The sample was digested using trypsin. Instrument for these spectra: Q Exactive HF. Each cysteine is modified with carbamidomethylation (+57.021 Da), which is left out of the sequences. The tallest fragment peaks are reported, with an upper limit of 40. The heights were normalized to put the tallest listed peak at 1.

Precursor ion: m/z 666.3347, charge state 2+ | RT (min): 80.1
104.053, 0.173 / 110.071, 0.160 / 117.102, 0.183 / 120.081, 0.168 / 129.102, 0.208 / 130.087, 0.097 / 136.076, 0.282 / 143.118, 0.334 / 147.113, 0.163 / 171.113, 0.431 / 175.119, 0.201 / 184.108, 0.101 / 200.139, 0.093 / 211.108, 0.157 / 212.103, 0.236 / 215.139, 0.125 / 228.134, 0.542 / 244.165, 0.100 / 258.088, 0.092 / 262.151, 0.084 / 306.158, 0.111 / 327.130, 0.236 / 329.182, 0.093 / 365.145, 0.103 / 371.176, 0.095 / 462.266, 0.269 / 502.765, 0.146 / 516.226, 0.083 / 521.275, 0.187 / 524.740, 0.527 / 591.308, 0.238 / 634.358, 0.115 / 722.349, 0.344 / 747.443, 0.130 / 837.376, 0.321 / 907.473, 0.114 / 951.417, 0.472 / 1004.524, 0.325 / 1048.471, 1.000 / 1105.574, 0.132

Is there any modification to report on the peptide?
No.

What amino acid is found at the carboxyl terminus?
R = arginine.

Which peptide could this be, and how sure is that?
GLLPNDMESLSR [99%]

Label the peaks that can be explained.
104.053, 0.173 Imm-M / 110.071, 0.160 n/a / 117.102, 0.183 n/a / 120.081, 0.168 n/a / 129.102, 0.208 n/a / 130.087, 0.097 n/a / 136.076, 0.282 n/a / 143.118, 0.334 a2+ / 147.113, 0.163 n/a / 171.113, 0.431 b2+ / 175.119, 0.201 y1+ / 184.108, 0.101 int. PN-CO / 200.139, 0.093 n/a / 211.108, 0.157 n/a / 212.103, 0.236 int. PN / 215.139, 0.125 n/a / 228.134, 0.542 n/a / 244.165, 0.100 n/a / 258.088, 0.092 n/a / 262.151, 0.084 y2+ / 306.158, 0.111 n/a / 327.130, 0.236 int. PND / 329.182, 0.093 n/a / 365.145, 0.103 n/a / 371.176, 0.095 n/a / 462.266, 0.269 y4+ / 502.765, 0.146 n/a / 516.226, 0.083 y9-NH3++ / 521.275, 0.187 n/a / 524.740, 0.527 y9++ / 591.308, 0.238 y5+ / 634.358, 0.115 n/a / 722.349, 0.344 y6+ / 747.443, 0.130 n/a / 837.376, 0.321 y7+ / 907.473, 0.114 n/a / 951.417, 0.472 y8+ / 1004.524, 0.325 n/a / 1048.471, 1.000 y9+ / 1105.574, 0.132 n/a

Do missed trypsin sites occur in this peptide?
None present.

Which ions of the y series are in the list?
y1, y2, y4, y5, y6, y7, y8 and y9.